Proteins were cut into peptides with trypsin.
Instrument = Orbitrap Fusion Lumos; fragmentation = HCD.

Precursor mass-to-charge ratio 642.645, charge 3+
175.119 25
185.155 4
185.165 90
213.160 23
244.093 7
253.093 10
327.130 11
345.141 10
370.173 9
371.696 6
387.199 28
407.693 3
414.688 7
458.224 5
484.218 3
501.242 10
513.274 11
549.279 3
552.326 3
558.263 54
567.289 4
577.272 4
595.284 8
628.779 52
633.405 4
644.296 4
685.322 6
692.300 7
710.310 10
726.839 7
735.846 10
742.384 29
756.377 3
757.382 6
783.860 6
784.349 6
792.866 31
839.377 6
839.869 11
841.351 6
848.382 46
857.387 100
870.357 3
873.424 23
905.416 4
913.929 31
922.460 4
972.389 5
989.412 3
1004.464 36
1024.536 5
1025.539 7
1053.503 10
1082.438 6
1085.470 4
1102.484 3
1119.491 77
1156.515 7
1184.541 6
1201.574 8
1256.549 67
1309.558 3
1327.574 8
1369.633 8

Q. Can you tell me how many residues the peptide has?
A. The peptide is 16 residues long.

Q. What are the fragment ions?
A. 175.119 -> y1 +R | 387.199 -> y3 +PD | 501.242 -> y4 +N | 558.263 -> y5 +G | 742.384 -> y6 +K(prop) | 371.696 -> y6++ | 873.424 -> y7 +M | 1004.464 -> y8 +M | 1119.491 -> y9 +D | 1256.549 -> y10 +H | 628.779 -> y10++ | 1369.633 -> y11 +L | 685.322 -> y11++ | 735.846 -> y12++ +T | 792.866 -> y13++ +N | 857.387 -> y14++ +E | 913.929 -> y15++ +I | 213.160 -> b2 +VI | 922.460 -> b8 | 1053.503 -> b9 +M | 1184.541 -> b10 +M | 370.173 -> y3-NH3 | 484.218 -> y4-NH3 | 726.839 -> y12-H2O++ | 783.860 -> y13-H2O++ | 784.349 -> y13-NH3++ | 848.382 -> y14-H2O++ | 905.416 -> y15-NH3++ | 185.165 -> a2 | 244.093 -> internal EN | 253.093 -> internal HD | 327.130 -> internal NPD | 345.141 -> internal ENT | 458.224 -> internal IENT

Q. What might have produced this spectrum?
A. VIENTLHDMMK(prop)GNPDR [90%]

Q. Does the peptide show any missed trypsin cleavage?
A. No, none.

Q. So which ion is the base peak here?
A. Identity of m/z 857.387: y14++ - the last 14 residues (ENTLHDMMKGNPDR), charge 2+.